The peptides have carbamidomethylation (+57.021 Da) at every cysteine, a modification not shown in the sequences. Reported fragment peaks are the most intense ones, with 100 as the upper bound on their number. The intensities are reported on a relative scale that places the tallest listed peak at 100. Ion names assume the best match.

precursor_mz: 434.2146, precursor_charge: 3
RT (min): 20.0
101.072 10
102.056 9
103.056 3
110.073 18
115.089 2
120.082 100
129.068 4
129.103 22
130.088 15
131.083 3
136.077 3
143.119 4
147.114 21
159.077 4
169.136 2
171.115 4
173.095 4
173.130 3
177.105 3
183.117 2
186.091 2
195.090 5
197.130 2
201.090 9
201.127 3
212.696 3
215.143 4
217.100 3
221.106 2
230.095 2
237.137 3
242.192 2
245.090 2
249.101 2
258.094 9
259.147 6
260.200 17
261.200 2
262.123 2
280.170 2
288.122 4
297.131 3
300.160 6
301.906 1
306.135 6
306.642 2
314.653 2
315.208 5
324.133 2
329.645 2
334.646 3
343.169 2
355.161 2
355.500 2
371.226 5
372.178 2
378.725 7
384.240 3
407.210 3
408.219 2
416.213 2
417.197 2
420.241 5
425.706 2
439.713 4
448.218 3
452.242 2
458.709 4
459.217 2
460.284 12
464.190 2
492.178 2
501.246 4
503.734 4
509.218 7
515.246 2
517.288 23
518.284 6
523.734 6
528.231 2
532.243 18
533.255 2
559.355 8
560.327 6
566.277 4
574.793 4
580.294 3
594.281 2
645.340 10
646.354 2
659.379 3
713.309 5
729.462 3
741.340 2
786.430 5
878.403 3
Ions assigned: 101.072 = immonium Q; 102.056 = immonium E; 110.073 = immonium H; 120.082 = immonium F; 129.068 = int GA; 129.103 = y1-H2O; 130.088 = y1-NH3; 147.114 = y1; 186.091 = int QG; 195.090 = b2; 258.094 = int PC; 259.147 = y4^2; 260.200 = y2; 262.123 = int GFG; 324.133 = b3; 509.218 = b5; 517.288 = y4; 645.340 = y6; 713.309 = b7
Peptide call: GHEQGFGAPCLK (confidence 99%)
PTMs: only the fixed ones
Chemical formula: C56H85N17O17S
Backbone bonds with an ion: 8 of 11
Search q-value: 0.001
Species: Homo sapiens
Observed mass: 1299.622 Da
Stretches of unproven order: G1-H2, Q4-G5, P9-C10

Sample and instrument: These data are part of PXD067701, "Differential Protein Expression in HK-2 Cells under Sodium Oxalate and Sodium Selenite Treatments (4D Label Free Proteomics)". Source organism: Homo sapiens. Sample conditions: strain: HK-2; material: cells. Protein cleavage by trypsin. Instrument: Q Exactive; fragmentation: HCD.